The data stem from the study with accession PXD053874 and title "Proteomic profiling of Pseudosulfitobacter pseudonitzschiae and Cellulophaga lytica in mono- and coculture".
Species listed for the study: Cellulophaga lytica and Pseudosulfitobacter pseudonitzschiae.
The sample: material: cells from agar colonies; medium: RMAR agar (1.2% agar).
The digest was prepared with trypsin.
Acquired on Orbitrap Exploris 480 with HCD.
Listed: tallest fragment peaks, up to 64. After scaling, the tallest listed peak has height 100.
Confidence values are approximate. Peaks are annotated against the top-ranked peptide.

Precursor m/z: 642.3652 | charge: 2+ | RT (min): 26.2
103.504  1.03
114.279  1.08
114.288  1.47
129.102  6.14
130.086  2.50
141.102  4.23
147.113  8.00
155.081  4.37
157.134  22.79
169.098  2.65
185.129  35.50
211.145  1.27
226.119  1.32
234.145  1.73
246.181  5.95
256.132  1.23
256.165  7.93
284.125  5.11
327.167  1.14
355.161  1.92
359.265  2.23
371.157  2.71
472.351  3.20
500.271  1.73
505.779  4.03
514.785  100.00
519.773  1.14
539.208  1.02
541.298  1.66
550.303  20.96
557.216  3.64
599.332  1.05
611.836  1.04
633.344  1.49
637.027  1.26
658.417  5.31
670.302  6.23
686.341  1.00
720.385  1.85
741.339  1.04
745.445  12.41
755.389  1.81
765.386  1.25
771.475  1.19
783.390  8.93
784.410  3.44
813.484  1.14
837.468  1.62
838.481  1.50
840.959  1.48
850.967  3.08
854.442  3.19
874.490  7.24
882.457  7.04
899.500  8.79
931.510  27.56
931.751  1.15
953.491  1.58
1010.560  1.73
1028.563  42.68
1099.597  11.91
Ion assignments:
- y1, 147.113
- y2, 246.181
- y3, 359.265
- y4, 472.351
- y6, 658.417
- y7, 745.445
- y8, 874.490
- y9, 931.510
- y10, 1028.563
- y10++, 514.785
- y11, 1099.597
- y11++, 550.303
- b2, 185.129
- b3, 256.165
- y1-H2O, 129.102
- y1-NH3, 130.086
- y10-H2O, 1010.560
- y10-H2O++, 505.779
- y11-H2O++, 541.298
- a2, 157.134
- internal-AP-CO, 141.102
- internal-PG, 155.081
- internal-AP, 169.098
- internal-APG, 226.119
- internal-PGE, 284.125
- internal-APGE, 355.161
- internal-PGES, 371.157
Assignment: AIAPGESGELLVK
Confidence: 0.99
PTMs: none | Formula: C57H98N14O19 | Mass error: +2.0 ppm | Share of listed intensity explained: 82% | Bonds covered: 10 of 12 | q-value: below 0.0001 | Protein's organism: Cellulophaga lytica | Observed mass: 1282.716 Da | Order taken from the database: A1-I2, G8-E9